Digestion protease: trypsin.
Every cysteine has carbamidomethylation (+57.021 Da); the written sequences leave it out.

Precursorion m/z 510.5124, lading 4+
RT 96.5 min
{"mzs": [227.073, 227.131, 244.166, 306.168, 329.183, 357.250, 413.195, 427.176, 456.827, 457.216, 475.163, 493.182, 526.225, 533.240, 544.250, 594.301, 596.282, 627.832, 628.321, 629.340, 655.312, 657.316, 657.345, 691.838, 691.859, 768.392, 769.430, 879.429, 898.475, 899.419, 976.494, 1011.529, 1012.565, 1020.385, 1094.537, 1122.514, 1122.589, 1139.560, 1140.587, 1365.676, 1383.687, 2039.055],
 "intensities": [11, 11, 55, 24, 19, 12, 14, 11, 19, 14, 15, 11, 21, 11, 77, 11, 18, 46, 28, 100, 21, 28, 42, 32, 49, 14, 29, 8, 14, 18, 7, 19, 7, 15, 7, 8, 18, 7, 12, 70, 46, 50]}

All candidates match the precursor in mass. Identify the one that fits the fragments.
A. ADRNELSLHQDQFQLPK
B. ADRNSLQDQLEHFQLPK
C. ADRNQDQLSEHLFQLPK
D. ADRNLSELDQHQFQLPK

B, that is, ADRNSLQDQLEHFQLPK. Matched fragment ions of the b and y series: 4 for A, 8 for B, 3 for C and 5 for D.

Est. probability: 99%
Labelled peaks: 244.166 -> y2 | 329.183 -> internal SLQ | 357.250 -> y3 | 413.195 -> internal HFQ | 457.216 -> b4 | 544.250 -> b5 | 627.832 -> y10++ | 691.859 -> y11++ | 769.430 -> y6 | 898.475 -> y7 | 1122.589 -> y9-NH3 | 1365.676 -> y11-NH3